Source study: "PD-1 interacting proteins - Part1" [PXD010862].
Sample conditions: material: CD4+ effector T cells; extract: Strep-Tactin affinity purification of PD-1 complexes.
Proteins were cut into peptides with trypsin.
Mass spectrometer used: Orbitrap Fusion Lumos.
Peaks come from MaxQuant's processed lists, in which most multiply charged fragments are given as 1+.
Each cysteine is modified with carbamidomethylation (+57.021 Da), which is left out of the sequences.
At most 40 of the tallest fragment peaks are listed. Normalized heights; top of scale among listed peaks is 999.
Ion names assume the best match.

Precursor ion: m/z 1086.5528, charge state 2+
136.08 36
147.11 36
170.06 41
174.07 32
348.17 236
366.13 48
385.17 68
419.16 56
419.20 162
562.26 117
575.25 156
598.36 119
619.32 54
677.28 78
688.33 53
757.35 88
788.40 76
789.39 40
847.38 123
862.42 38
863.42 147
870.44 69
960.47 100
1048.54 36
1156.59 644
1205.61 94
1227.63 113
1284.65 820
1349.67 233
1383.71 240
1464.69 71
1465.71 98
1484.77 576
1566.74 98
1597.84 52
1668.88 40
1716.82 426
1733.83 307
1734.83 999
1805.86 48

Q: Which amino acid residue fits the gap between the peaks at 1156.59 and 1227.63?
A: That is a gap of 71.04, so it matches alanine (A) (residue mass 71.04).

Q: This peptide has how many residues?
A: Peptide length = 22 residues.

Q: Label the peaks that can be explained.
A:
mz,ion
562.26,y6
677.28,y7
847.38,y9
960.47,y10
1156.59,y12
1227.63,y13
1284.65,y14
1383.71,y15
1484.77,y16
1597.84,y17
1668.88,y18
575.25,b5
688.33,b6
870.44,b8-H2O

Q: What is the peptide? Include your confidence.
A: IM(ox)DQAITVGAPVIGLN(deam)DSGGAR
Match probability: 98%